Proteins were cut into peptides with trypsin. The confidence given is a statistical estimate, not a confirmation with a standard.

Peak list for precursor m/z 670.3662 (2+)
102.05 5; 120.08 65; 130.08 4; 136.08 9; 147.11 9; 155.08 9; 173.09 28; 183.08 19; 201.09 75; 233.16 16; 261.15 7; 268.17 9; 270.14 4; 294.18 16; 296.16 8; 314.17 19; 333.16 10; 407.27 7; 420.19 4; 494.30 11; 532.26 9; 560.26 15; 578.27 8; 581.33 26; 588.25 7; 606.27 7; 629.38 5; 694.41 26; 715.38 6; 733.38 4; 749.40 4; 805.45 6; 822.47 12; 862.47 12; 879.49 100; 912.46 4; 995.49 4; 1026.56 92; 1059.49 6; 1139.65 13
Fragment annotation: y8 (879.49) | y9 (1026.56) | b2 (201.09) | immonium F (120.08) | a2 (173.09) | y6 (694.41) | y5 (581.33) | b3 (314.17) | b2-H2O (183.08) | y2 (294.18) | y10 (1139.65) | y8-NH3 (862.47) | y7 (822.47) | y4 (494.30) | int(FGQ) (333.16) | y1 (147.11) | b3-H2O (296.16) | y3 (407.27) | y7-NH3 (805.45) | a1 (102.05)
Peptide call: EAIFGQLSSLFK, 99%
PTMs: none
Molecular formula: C63H98N14O18
Calculated mass: 1338.7184 Da
Error: -0.4 ppm
Matched intensity: 80%
Residues the ladder does not order: E1-A2